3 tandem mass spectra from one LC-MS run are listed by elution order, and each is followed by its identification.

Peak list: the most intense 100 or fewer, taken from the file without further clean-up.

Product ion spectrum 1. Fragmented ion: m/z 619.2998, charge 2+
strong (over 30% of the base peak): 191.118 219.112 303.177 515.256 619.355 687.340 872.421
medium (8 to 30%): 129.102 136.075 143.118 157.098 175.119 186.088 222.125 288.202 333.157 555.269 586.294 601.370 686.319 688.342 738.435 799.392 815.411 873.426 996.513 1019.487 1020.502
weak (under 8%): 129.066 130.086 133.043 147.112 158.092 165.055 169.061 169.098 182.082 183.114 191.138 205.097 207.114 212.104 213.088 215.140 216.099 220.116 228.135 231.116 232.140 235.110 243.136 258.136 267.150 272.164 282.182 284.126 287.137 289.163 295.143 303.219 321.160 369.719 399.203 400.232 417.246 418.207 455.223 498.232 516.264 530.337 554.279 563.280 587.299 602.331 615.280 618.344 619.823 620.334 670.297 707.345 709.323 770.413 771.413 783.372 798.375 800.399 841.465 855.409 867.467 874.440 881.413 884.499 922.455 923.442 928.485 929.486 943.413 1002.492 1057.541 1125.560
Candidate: AFFGQTAPDAGR (confidence 99%)
Calculated monoisotopic mass: 1236.5887 Da
Mass error: -3.0 ppm
From protein: Riboflavin biosynthesis protein (ribF, Q1LJB9)
Location: 319-330
Observed mass: 1236.585 Da
Order not shown by the fragments: A1-F2, G4-Q5
Assigned peaks: a2 = 191.118, y9 = 872.421, y7 = 687.340, y5 = 515.256, y3 = 303.177, b2 = 219.112, y6 = 586.294, y1 = 175.119, y10 = 1019.487, y9 M+1 = 873.426, y7 M+1 = 688.342, internal FGQ = 333.157, internal GQ = 186.088, y5-NH3 = 498.232, y5 M+1 = 516.264, internal AP = 169.098, internal FG = 205.097, y4 = 418.207, y8-NH3 = 798.375, internal PD = 213.088, internal FF-CO = 267.150, y1-NH3 = 158.092, y2 = 232.140, y6 M+1 = 587.299, b2 M+1 = 220.116, y8-H2O++ = 399.203, internal APD = 284.126, internal FF = 295.143, internal AG = 129.066

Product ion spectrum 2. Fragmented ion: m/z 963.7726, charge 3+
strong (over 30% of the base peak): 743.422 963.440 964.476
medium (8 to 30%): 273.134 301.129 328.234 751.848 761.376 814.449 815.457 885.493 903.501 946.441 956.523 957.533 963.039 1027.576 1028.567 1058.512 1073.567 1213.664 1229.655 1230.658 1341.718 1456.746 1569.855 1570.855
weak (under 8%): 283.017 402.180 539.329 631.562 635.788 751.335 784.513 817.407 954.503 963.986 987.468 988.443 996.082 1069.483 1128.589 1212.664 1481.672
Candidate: NWTEGVYM(+15.99)AATM(+15.99)GSETTAAAAGQQGVVR (confidence 90%)
Calculated monoisotopic mass: 2888.3069 Da
Mass error: -3.8 ppm
From protein: Phosphoenolpyruvate carboxykinase [GTP] (pckG, Q1LHC7)
Location: 442-469
Observed mass: 2888.296 Da
Order not shown by the fragments: N1-W2, E4-E15, G22-R28
Assigned peaks: y7 = 743.422, y10 = 956.523, y8 = 814.449, y9 = 885.493, y11 = 1027.576, y10 M+1 = 957.533, b2 = 301.129, a2 = 273.134, y8 M+1 = 815.457, y13 = 1229.655, y13 M+1 = 1230.658, b3 = 402.180

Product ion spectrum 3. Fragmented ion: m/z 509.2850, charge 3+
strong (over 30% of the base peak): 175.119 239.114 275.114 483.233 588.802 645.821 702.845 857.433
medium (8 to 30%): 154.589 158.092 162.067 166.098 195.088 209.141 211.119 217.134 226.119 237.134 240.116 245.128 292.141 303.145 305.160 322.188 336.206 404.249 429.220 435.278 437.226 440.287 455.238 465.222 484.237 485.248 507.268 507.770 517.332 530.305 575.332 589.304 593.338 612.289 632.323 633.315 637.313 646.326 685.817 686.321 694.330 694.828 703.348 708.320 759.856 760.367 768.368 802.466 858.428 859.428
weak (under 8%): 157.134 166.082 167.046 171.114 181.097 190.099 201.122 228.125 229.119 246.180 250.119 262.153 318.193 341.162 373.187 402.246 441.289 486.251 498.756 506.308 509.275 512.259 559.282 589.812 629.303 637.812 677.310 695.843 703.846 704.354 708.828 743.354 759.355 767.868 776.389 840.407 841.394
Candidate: HVVVASMGDLLGTVK (confidence 90%)
Calculated monoisotopic mass: 1524.8334 Da
Mass error: -0.1 ppm
From protein: Long-chain-fatty-acid--CoA ligase (fadD, Q1LIK6)
Location: 145-159
Observed mass: 1524.833 Da
Order not shown by the fragments: H1-V2, V4-A5, G8-L10, G12-T13, V14-K15
Assigned peaks: b2 = 237.134, b6-H2O = 575.332, y4 = 404.249, y8 = 802.466, b6 = 593.338, a2 = 209.141, y5 = 517.332, b3 = 336.206, b3-H2O = 318.193, b5 = 506.308, y2 = 246.180

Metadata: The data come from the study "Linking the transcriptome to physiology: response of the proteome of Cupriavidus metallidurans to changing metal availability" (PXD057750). Organism(s): Cupriavidus metallidurans CH34. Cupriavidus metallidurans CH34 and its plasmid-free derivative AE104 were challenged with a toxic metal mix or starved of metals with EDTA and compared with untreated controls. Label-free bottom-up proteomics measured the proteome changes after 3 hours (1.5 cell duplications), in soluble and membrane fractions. Sample details: medium: Tris-buffered mineral salt medium with sodium gluconate. The protein sample was treated with trypsin for digestion. Fragmentation: HCD; instrument: Orbitrap Exploris 480.